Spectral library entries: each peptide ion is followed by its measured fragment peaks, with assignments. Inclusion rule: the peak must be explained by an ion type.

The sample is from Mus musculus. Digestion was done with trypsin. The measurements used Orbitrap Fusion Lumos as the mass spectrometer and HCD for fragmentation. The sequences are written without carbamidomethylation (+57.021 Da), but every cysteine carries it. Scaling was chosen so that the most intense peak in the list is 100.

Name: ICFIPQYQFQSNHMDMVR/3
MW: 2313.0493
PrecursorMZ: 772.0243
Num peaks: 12
120.0804 64 F immonium
175.1192 27 y1
274.1222 100 b2
405.2280 32 y3
421.1902 58 b3
788.3471 19 y6
890.8905 46 y14(2+)
989.4218 35 y8
1117.5013 33 y9
1264.5551 48 y10
1392.5989 21 y11
1555.6631 37 y12
How sure: almost certain

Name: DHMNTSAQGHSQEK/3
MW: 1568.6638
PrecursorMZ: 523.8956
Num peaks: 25
129.1018 47 y1-H2O
130.0858 16 y1-NH3
147.1127 27 y1
216.0980 16 int. NT
225.0988 31 a2
235.0801 8 b2-H2O
246.0928 14 int. MN
253.0940 100 b2
384.1385 22 b3
387.1831 10 y3-NH3
398.1934 12 y7-H2O(2+)
398.6916 13 y7-NH3(2+)
410.1837 10 int. QGHS
491.2505 33 y4
498.1826 12 b4
581.2194 16 b5-H2O
599.2273 15 b5
628.3029 14 y5
659.2875 12 y12(2+)
668.2522 20 b6-H2O
685.3341 42 y6
796.3597 19 y7-NH3
813.3953 11 y7
884.4377 13 y8
971.4554 16 y9
How sure: almost certain

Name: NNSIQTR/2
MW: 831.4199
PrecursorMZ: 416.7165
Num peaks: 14
158.0926 19 y1-NH3
175.1190 60 y1
212.0656 23 b2-NH3
229.0909 15 b2
276.1658 38 y2
386.2170 13 y3-H2O
387.1990 30 y3-NH3
404.2271 100 y3
517.3084 63 y4
586.3362 15 y5-H2O
587.3068 15 y5-NH3
604.3427 89 y5
701.3555 18 y6-NH3
718.3826 17 y6
How sure: almost certain